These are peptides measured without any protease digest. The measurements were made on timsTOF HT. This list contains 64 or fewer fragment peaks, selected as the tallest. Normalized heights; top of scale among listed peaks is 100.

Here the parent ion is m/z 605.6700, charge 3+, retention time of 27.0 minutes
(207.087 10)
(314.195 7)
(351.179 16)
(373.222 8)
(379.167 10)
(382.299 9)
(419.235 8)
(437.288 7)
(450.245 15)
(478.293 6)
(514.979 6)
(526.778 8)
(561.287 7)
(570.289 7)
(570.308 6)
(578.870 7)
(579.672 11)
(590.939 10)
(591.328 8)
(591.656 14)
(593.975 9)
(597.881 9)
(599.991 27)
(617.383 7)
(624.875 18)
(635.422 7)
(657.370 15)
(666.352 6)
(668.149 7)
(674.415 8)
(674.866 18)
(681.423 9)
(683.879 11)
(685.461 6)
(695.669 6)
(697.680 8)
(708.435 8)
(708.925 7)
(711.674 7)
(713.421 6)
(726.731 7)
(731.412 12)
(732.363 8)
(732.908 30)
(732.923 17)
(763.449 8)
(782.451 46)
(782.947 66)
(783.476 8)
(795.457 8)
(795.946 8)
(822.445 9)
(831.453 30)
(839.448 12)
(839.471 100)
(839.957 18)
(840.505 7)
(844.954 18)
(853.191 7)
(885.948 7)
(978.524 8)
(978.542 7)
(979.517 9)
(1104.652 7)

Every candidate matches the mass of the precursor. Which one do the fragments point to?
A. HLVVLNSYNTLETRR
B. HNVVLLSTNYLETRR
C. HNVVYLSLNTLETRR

B; HNVVLLSTNYLETRR.

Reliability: very strong, 99%
Interpreted peaks: 419.235: y6^2, 526.778: y8^2, 570.289: y9^2, 732.908: y12^2, 782.451: y13^2, 839.471: y14^2, 351.179: b3, 450.245: b4, 763.449: b7, 978.542: b9, 314.195: y2-NH3, 657.370: y5-NH3, 561.287: y9-H2O^2, 674.866: y11-NH3^2, 373.222: b7-H2O^2, 599.991: precursor-NH3^3, 782.947: y13^2 iso1